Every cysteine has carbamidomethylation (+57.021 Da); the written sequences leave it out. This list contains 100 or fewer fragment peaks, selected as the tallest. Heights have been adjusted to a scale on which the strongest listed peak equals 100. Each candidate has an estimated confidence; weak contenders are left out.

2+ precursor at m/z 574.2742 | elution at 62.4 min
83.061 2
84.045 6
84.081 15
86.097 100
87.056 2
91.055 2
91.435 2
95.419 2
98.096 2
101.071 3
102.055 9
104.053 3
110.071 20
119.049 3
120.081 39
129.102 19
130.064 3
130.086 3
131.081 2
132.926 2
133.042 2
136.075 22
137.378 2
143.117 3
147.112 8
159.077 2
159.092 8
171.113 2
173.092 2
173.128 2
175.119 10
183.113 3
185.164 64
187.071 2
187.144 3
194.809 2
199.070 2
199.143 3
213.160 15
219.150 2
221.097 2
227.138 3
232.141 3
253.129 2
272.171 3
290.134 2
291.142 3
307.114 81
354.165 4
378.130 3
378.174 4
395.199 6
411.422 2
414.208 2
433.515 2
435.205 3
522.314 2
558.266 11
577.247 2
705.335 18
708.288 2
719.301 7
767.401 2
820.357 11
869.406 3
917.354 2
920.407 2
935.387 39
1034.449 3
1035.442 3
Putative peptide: LVDDFYYGR
Confidence: 99%
Formula: C54H74N12O16
Intensity explained: 55%
Cleavages seen: 8 of 8
Protein: Pogo transposable element with ZNF domain (POGZ, Q7Z3K3)
Position in protein: 468-476
Taxon: Homo sapiens
Precursor neutral mass: 1146.534 Da
Ion assignments: imm. L/I (86.097) | a2 (185.164) | y7 (935.387) | imm. F (120.081) | imm. Y (136.075) | y5 (705.335) | b2 (213.160) | y4 (558.266) | y6 (820.357) | y1 (175.119) | y3 (395.199) | y3-NH3 (378.174) | y2 (232.141) | y8 (1034.449) | int DDF (378.130)

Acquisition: Taxonomy: Homo sapiens. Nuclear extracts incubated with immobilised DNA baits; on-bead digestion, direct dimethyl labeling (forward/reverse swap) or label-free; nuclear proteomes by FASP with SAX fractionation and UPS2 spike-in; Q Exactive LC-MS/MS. Conditions of this sample: strain: K562; treatment: none (nuclear proteome); extract: nuclear extract, FASP digest; method: label-free, SAX fractionation; fraction: SAX pH 4. Fragmented using HCD.